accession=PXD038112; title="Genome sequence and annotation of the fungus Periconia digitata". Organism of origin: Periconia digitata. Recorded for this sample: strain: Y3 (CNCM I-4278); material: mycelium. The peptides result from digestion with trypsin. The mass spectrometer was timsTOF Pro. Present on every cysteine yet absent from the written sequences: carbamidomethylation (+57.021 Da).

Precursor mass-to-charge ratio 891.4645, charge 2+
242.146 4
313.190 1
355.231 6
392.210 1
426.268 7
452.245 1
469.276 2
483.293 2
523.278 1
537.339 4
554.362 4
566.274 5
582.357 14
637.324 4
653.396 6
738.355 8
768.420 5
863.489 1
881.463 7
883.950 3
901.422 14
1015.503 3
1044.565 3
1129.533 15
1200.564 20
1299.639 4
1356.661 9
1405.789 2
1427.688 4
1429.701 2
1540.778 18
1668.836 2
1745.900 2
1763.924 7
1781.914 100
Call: LQLAGVADIYTASSGSTK
Conf.: near certain
Modifications: none; Formula: C77H128N20O28; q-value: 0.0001; Protein match: Small ribosomal subunit protein uS5 (PDIGIT_LOCUS9171, A0A9W4XSM5); Residues: 192-209; Measured neutral mass: 1780.914 Da; Termini: one end was not made by the enzyme; Residues whose order the peaks leave open: T11-A12, G15-K18
What each peak is: 242.146 is b2, 355.231 is b3, 392.210 is y4, 426.268 is b4, 483.293 is b5, 554.362 is a6, 566.274 is y6, 582.357 is b6, 653.396 is b7, 738.355 is y8, 768.420 is b8, 863.489 is b9-H2O, 901.422 is y9, 1044.565 is b10, 1129.533 is y11, 1200.564 is y12, 1299.639 is y13, 1356.661 is y14, 1427.688 is y15, 1429.701 is b15-H2O, 1540.778 is y16, 1668.836 is y17, 1781.914 is prec